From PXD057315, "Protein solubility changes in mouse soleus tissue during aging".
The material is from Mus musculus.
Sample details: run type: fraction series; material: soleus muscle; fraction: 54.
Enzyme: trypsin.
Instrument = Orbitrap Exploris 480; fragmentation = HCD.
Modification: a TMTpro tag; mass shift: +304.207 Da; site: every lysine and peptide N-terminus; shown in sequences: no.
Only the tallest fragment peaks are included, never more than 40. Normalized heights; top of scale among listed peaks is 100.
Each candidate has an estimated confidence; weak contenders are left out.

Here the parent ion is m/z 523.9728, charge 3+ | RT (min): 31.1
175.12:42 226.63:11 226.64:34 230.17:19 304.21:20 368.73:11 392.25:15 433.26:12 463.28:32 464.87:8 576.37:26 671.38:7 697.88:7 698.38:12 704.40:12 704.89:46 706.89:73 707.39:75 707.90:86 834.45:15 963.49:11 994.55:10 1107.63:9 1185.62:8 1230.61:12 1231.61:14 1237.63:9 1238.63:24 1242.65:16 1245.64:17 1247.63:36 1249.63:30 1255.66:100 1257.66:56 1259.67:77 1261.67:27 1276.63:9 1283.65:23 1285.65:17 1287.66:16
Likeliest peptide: SALEEEKR (prob. 99%)
Molecular formula: C55[13C]14H118N14[15N]4O22; Precursor error: -3.4 ppm; Measured neutral mass: 1568.897 Da
Peak assignments: 175.12: y(1), 463.28: b(2), 576.37: b(3), 304.21: y(2)^2, 392.25: b(1), 834.45: b(5), 433.26: y(4)^2, 963.49: b(6), 368.73: y(3)^2, 994.55: y(5), 1107.63: y(6)